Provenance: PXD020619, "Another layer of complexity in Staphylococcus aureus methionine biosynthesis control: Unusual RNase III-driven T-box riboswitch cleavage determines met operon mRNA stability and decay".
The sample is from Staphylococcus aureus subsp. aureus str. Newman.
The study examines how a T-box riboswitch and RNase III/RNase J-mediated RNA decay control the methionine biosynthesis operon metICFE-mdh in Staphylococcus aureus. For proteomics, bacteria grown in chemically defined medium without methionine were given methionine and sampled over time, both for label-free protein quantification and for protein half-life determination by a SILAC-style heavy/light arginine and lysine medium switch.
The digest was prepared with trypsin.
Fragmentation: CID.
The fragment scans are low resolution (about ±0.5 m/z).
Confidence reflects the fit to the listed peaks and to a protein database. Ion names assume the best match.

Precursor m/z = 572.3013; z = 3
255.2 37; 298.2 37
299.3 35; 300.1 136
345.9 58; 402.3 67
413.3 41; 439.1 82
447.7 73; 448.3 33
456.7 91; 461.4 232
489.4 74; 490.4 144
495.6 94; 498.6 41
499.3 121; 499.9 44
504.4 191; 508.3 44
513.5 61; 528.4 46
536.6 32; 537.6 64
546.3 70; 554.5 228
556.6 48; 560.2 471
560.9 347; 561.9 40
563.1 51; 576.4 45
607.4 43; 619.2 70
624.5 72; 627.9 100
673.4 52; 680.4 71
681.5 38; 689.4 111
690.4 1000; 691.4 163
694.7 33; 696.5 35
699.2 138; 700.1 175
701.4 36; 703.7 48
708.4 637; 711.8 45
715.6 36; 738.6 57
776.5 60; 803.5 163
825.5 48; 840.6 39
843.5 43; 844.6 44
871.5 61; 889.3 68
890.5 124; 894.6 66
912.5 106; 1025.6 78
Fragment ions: y2 298.2, b2 300.1, b7^2 413.3, b8^2 456.7, y3 461.4, y8^2 489.4, b9-H2O^2 504.4, b4-NH3 508.3, b9^2 513.5, y9^2 546.3, y4 576.4, b5-NH3 607.4, b5 624.5, b11^2 627.9, y5-NH3 673.4, y5 690.4, y5+i 691.4, y12^2 708.4, b6 738.6, y13^2 776.5, y6 803.5, b7 825.5, y7 890.5, b8 912.5, b9 1025.6
Ranked matches: {"YK[Label:13C(6)15N(2)]PQVNSSINDYIR[Label:13C(6)15N(4)]": "99%"}
Calculated monoisotopic mass: 1713.8805 Da
Precursor error: +0.9 ppm
Measured neutral mass: 1713.882 Da